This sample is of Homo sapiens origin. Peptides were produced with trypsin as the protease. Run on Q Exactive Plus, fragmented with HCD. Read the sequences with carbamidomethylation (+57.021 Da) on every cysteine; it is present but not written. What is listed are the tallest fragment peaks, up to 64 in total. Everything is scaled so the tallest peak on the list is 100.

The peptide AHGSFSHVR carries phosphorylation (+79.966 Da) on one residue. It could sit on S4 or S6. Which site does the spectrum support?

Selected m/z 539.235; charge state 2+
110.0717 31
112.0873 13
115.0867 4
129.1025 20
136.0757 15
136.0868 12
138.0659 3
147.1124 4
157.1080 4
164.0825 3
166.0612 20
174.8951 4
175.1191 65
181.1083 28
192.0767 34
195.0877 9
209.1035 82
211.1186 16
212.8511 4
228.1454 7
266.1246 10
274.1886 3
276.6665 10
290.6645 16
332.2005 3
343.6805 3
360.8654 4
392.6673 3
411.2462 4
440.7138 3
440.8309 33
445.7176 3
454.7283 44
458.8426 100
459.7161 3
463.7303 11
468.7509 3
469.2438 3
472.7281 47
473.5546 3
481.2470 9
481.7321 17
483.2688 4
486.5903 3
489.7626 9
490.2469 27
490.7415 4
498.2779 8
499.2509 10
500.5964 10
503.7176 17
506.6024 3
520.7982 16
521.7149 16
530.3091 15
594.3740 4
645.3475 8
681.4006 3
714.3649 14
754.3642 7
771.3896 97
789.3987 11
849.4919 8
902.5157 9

Modification at S4 explains y4 at 498.2779 and y5 at 645.3475; modification at S6 does not. S4 is the modified position, so the peptide reads AHGS(ph)FSHVR.

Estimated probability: 0.99
Marked peaks:
110.0717: immonium H
112.0873: immonium R-17
157.1080: y1-18
175.1191: y1
181.1083: a2
195.0877: internal HG
209.1035: b2
266.1246: b3
274.1886: y2
411.2462: y3
454.7283: y8-98^2
481.2470: y4-17
490.2469: parent-98^2
498.2779: y4
503.7176: y8^2
645.3475: y5
714.3649: y6-98
771.3896: y7-98